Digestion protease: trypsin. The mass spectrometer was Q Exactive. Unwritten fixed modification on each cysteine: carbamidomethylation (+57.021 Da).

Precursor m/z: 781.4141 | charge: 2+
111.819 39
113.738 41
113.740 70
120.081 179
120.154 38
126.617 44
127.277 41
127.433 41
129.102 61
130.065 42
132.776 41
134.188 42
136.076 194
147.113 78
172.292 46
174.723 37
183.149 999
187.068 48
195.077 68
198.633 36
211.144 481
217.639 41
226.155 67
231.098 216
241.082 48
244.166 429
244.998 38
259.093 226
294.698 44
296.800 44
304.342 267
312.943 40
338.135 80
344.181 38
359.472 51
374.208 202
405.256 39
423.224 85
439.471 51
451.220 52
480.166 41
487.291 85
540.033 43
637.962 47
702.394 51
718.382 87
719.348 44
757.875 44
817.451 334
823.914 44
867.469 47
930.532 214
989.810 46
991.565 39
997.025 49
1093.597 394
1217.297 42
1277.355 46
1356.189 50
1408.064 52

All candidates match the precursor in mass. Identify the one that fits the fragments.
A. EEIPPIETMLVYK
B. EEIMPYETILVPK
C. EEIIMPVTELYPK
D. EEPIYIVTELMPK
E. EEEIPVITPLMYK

Chosen: D (EEPIYIVTELMPK).

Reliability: confident
Ion assignments:
129.10  y1-H2O
136.08  imm(Y)
147.11  y1
226.16  y2-H2O
231.10  a2
241.08  b2-H2O
244.17  y2
259.09  b2
338.14  b3-H2O
344.18  TEL internal
374.21  PIY internal
451.22  b4-H2O
487.29  PIYI internal
718.38  y6
817.45  y7
930.53  y8
1093.60  y9